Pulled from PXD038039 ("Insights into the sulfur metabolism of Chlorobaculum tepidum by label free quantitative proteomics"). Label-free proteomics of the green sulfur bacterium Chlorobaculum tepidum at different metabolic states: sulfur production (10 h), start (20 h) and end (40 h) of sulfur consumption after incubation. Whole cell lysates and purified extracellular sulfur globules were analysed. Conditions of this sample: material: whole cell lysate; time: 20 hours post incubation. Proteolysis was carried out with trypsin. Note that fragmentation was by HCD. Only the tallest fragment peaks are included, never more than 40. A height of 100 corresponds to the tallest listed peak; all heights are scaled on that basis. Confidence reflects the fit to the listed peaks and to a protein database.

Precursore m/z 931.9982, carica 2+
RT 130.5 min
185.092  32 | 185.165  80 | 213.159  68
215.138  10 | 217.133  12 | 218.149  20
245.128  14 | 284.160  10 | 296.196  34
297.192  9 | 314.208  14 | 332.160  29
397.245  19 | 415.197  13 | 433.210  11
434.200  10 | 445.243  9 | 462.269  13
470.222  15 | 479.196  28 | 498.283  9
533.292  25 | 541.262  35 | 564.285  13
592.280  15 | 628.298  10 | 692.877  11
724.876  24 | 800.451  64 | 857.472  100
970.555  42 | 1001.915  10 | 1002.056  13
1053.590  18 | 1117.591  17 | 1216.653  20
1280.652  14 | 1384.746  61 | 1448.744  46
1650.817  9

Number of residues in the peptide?
18 residues.

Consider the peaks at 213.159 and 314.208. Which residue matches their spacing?
The step is 101.049; threonine (T) has residue mass 101.048 and matches it.

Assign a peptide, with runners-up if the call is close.
IVTTPAYM[+15.9949]LGPGISDIAK (confident, 99%)

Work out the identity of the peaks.
218.149 = y2; 533.292 = y5; 800.451 = y8; 857.472 = y9; 970.555 = y10; 1117.591 = y11; 1280.652 = y12; 1448.744 = y14; 724.876 = y14(2+); 213.159 = b2; 314.208 = b3; 1053.590 = y11-CH4SO; 1216.653 = y12-CH4SO; 1384.746 = y14-CH4SO; 692.877 = y14-CH4SO(2+); 296.196 = b3-H2O; 397.245 = b4-H2O; 185.165 = a2; 332.160 = int(PAY); 433.210 = int(TPAY); 470.222 = int(PGISD); 479.196 = int(PAYM[+15.9949]); 592.280 = int(PAYM[+15.9949]L)

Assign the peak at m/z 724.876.
The ion y14(2+) accounts for m/z 724.876: the last 14 residues (PAYMLGPGISDIAK), charge 2+.

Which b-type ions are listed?
b2 and b3.